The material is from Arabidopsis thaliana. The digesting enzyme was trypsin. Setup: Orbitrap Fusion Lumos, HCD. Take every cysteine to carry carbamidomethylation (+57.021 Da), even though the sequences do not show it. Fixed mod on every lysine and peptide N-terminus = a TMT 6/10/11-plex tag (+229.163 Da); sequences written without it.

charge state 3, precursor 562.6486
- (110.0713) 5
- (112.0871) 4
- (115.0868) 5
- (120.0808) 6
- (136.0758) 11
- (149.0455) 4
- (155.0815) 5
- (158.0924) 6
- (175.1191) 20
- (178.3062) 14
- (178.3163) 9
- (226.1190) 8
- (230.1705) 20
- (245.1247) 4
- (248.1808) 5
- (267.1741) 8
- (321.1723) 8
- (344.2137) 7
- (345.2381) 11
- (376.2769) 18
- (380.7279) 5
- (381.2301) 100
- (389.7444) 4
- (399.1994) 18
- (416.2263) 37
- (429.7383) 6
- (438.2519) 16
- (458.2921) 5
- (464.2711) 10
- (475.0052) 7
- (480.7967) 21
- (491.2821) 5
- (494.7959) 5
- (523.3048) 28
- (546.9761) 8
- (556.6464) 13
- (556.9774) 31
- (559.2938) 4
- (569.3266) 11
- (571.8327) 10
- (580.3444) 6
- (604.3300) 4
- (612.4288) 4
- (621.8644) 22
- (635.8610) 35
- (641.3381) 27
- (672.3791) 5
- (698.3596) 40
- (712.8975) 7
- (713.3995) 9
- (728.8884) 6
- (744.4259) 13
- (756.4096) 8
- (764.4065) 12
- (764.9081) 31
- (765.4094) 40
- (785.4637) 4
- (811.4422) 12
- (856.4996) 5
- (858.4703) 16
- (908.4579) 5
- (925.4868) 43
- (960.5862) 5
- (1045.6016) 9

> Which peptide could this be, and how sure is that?
FRLDNLGPQPGSR, very strong, 99%

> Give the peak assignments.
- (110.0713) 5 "?"
- (112.0871) 4 "imm(R-NH3)"
- (115.0868) 5 "?"
- (120.0808) 6 "imm(F)"
- (136.0758) 11 "?"
- (149.0455) 4 "?"
- (155.0815) 5 "GP internal"
- (158.0924) 6 "y1-NH3"
- (175.1191) 20 "y1"
- (178.3062) 14 "?"
- (178.3163) 9 "?"
- (226.1190) 8 "PQ internal"
- (230.1705) 20 "intact tag"
- (245.1247) 4 "y2-NH3"
- (248.1808) 5 "?"
- (267.1741) 8 "b2²⁺"
- (321.1723) 8 "y6²⁺"
- (344.2137) 7 "?"
- (345.2381) 11 "?"
- (376.2769) 18 "?"
- (380.7279) 5 "?"
- (381.2301) 100 "b4²⁺"
- (389.7444) 4 "?"
- (399.1994) 18 "y4-NH3"
- (416.2263) 37 "y4"
- (429.7383) 6 "b5-NH3²⁺"
- (438.2519) 16 "b5²⁺"
- (458.2921) 5 "?"
- (464.2711) 10 "?"
- (475.0052) 7 "?"
- (480.7967) 21 "?"
- (491.2821) 5 "?"
- (494.7959) 5 "b6²⁺"
- (523.3048) 28 "b7²⁺"
- (546.9761) 8 "?"
- (556.6464) 13 "prec-H2O³⁺"
- (556.9774) 31 "prec-NH3³⁺"
- (559.2938) 4 "?"
- (569.3266) 11 "?"
- (571.8327) 10 "b8²⁺"
- (580.3444) 6 "?"
- (604.3300) 4 "?"
- (612.4288) 4 "?"
- (621.8644) 22 "?"
- (635.8610) 35 "b9²⁺"
- (641.3381) 27 "y6"
- (672.3791) 5 "?"
- (698.3596) 40 "y7"
- (712.8975) 7 "b11²⁺"
- (713.3995) 9 "b11²⁺ M+1"
- (728.8884) 6 "?"
- (744.4259) 13 "b4-NH3"
- (756.4096) 8 "b12²⁺"
- (764.4065) 12 "?"
- (764.9081) 31 "?"
- (765.4094) 40 "?"
- (785.4637) 4 "?"
- (811.4422) 12 "y8"
- (856.4996) 5 "?"
- (858.4703) 16 "b5-NH3"
- (908.4579) 5 "y9-NH3"
- (925.4868) 43 "y9"
- (960.5862) 5 "?"
- (1045.6016) 9 "b7"

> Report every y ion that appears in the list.
y1, y4, y6, y7, y8 and y9.